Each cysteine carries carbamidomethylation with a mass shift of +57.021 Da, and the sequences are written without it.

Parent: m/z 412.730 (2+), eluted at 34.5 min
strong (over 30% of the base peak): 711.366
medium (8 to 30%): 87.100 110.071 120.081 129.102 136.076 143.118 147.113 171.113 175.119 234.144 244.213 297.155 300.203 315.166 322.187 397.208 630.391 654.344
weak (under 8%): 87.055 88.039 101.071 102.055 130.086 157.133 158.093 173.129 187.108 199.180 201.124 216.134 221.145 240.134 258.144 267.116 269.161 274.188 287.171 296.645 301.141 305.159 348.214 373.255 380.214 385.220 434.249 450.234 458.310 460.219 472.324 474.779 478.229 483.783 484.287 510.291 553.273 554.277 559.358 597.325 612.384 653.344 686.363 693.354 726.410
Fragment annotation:
711.366: y7
234.144: y2
129.102: y1-H2O
654.344: y6
397.208: y3
143.118: a2
171.113: b2
136.076: immonium Y
147.113: y1
315.166: b4
297.155: b4-H2O
130.086: y1-NH3
173.129: int(SL-CO)
240.134: int(GSL-H2O)
287.171: a4
693.354: y7-H2O
510.291: y4
216.134: y2-H2O
201.124: int(SL)
597.325: y5
258.144: int(GSL)
Suggested sequence: LGGSLYSK
How sure: high
Other contenders: none in contention
Calculated monoisotopic mass: 823.4440 Da
Matched intensity: 56%
Precursor neutral mass: 823.445 Da

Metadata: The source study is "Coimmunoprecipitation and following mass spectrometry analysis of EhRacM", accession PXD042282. Species of origin: Entamoeba histolytica HM-1:IMSS. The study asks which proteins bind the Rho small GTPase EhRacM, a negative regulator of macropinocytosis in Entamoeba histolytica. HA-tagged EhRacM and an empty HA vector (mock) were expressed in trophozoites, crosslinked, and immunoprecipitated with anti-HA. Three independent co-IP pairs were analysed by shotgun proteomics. Sample details: strain: HM-1:IMSS; material: trophozoites; genotype: HA-EhRacM overexpression; treatment: DSP crosslinking; medium: BIS medium; extract: anti-HA co-immunoprecipitation eluate. The enzyme used for digestion was trypsin. The mass spectrometer used for acquisition was Orbitrap Fusion Lumos.